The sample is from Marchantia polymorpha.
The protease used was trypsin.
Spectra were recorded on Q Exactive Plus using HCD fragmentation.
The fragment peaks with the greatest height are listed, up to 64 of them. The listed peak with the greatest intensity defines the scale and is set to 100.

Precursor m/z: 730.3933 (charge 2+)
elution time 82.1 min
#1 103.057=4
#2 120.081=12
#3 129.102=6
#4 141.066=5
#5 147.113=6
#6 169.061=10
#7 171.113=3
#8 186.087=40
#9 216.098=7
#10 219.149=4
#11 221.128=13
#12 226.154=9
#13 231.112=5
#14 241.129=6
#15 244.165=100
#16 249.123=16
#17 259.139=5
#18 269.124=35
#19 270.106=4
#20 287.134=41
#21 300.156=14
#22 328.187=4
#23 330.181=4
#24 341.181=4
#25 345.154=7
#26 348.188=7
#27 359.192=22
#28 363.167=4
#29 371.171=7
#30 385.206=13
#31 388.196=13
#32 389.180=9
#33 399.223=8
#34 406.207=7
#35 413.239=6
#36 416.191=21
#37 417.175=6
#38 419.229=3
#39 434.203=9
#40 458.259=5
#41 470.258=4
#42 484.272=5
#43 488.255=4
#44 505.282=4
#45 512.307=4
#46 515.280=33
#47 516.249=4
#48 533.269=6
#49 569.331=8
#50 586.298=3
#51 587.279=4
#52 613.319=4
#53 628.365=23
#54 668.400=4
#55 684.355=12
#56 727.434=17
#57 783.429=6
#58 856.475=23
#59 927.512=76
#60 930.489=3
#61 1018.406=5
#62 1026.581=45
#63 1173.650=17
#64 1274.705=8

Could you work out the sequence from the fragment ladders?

A precursor at m/z 730.3933 with charge 2+ means a neutral mass of 1458.772 Da.

y-ion series, C-terminus onward, starting at 19.018 (water plus a proton):
y1 147.113: +128.095 = K
y2 244.165: +97.052 = P
y3 359.192: +115.027 = D
y4 458.259: +99.067 = V
y5 515.280: +57.021 = G
y6 628.365: +113.085 = L/I
y7 727.434: +99.069 = V
y8 856.475: +129.041 = E
y9 927.512: +71.037 = A
y10 1026.581: +99.069 = V
y11 1173.650: +147.069 = F
y12 1274.705: +101.055 = T
The last y ion falls 185.07 short of MH+, which corresponds to a gap that could be A + N, or G + Q

b series (read from the N-terminus; start 1.007, a proton):
b2 186.087: +185.080 = a gap that could be A + N, or G + Q
b3 287.134: +101.047 = T
b4 434.203: +147.069 = F
b5 533.269: +99.066 = V

Combined: {185.080}TFVAEVLGVDPK. These steps give only the mass of each gap. Each L may be isoleucine.

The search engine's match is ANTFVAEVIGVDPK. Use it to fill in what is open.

185.080 = AN (calculated 185.080)
Whole peptide: calculated 1458.772 Da, measured 1458.772.

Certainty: 99%
Peak labels:
m/z 147.113: y1
m/z 244.165: y2
m/z 359.192: y3
m/z 458.259: y4
m/z 515.280: y5
m/z 628.365: y6
m/z 727.434: y7
m/z 856.475: y8
m/z 927.512: y9
m/z 1026.581: y10
m/z 1173.650: y11
m/z 1274.705: y12
m/z 186.087: b2
m/z 287.134: b3
m/z 434.203: b4
m/z 533.269: b5
m/z 129.102: y1-H2O
m/z 226.154: y2-H2O
m/z 341.181: y3-H2O
m/z 505.282: y10-NH3^2
m/z 169.061: b2-NH3
m/z 269.124: b3-H2O
m/z 270.106: b3-NH3
m/z 416.191: b4-H2O
m/z 417.175: b4-NH3
m/z 516.249: b5-NH3
m/z 586.298: b6-H2O
m/z 587.279: b6-NH3
m/z 259.139: a3
m/z 406.207: a4
m/z 171.113: internal-VA
m/z 216.098: internal-NT
m/z 221.128: internal-TF-CO
m/z 231.112: internal-TF-H2O
m/z 249.123: internal-TF
m/z 300.156: internal-VAE
m/z 330.181: internal-TFV-H2O
m/z 345.154: internal-NTF-H2O
m/z 348.188: internal-TFV
m/z 363.167: internal-NTF
m/z 385.206: internal-IGVD
m/z 399.223: internal-VAEV
m/z 413.239: internal-AEVI
m/z 419.229: internal-TFVA
m/z 120.081: Imm-F